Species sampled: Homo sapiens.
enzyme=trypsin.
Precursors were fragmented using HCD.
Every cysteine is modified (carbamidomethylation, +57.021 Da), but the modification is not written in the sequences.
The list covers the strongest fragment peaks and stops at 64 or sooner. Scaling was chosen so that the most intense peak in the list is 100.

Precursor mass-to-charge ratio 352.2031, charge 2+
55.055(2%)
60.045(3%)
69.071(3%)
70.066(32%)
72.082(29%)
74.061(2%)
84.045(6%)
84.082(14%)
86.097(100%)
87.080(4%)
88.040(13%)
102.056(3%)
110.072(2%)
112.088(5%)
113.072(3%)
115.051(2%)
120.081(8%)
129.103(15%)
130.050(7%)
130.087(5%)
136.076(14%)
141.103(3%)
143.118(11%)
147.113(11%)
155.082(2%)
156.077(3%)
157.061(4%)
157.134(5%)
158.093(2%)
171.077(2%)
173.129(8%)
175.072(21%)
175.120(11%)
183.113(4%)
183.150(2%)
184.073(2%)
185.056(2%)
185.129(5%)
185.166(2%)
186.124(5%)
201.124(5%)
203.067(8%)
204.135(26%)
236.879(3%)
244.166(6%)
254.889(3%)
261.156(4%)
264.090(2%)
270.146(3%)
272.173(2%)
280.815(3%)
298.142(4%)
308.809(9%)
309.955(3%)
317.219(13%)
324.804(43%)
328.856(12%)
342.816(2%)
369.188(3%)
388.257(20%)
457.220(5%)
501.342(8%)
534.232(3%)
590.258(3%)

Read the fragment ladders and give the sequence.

The 2+ precursor at m/z 352.2031 corresponds to a neutral mass of 702.392 Da.

y ladder, starting at 19.018 for water plus a proton, read from the C-terminus:
y1 147.113: +128.095 = K
y2 204.135: +57.022 = G
y3 317.219: +113.084 = L/I
y4 388.257: +71.038 = A
y5 501.342: +113.085 = L/I
Subtract the last y ion from the whole peptide (MH+): 202.06 = possibly D + S

That gives [gap 202.06]LALGK; these steps do not settle the rest. L is written for L/I.

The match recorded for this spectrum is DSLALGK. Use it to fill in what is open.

DS weighs 202.059, for the gap of 202.06.
The whole peptide comes to 702.391 Da, against 702.392 measured.

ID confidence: firm
Fragment assignments: 147.11 y1; 204.14 y2; 317.22 y3; 388.26 y4; 501.34 y5; 203.07 b2; 129.10 y1-H2O; 130.09 y1-NH3; 186.12 y2-H2O; 185.06 b2-H2O; 298.14 b3-H2O; 88.04 a1; 175.07 a2; 157.13 LA-CO internal; 173.13 SL-CO internal; 183.11 SL-H2O internal; 185.13 LA internal; 201.12 SL internal; 60.05 immonium S; 84.08 immonium K-NH3; 86.10 immonium L/I